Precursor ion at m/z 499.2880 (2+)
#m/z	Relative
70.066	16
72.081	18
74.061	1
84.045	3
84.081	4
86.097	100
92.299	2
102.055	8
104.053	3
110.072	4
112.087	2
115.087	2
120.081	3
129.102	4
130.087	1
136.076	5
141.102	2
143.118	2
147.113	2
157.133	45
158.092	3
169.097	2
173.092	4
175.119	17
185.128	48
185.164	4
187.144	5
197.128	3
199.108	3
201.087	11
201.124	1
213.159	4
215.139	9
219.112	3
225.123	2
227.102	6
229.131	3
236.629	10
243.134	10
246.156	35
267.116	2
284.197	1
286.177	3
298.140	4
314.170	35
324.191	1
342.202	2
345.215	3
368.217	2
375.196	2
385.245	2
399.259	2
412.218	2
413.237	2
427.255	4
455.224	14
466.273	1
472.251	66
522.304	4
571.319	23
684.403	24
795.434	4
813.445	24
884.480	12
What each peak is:
- 86.097: immonium L/I
- 472.251: y4+
- 185.128: b2+
- 157.133: a2+
- 246.156: y2+
- 314.170: b3+
- 813.445: y7+
- 684.403: y6+
- 571.319: y5+
- 72.081: immonium V
- 175.119: y1+
- 70.066: immonium P
- 455.224: y4-NH3+
- 884.480: y8+
- 201.087: internal AE
- 236.629: y4++
- 243.134: internal EL
- 215.139: internal EL-CO
- 102.055: immonium E
- 227.102: internal PE
- 185.164: internal LV-CO
- 795.434: y7-H2O+
- 213.159: internal LV
- 427.255: b4+
- 173.092: internal AE-CO
- 298.140: internal PEA
- 229.131: y2-NH3+
- 197.128: internal VP
- 84.045: immonium E-H2O
- 199.108: internal PE-CO
- 286.177: a3+
- 158.092: y1-NH3+
- 375.196: y3+
- 112.087: immonium R-NH3
- 413.237: internal AELV
- 225.123: internal EL-H2O
- 342.202: internal ELV
- 399.259: a4+
- 324.191: internal ELV-H2O
Best candidate: LAELVPEAR [99%]
Calculated mass: 996.5604 Da
Error: +1.1 ppm
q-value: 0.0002
Precursor neutral mass: 996.561 Da

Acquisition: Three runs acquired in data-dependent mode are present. Proteolysis: trypsin. Fragmentation was done with HCD.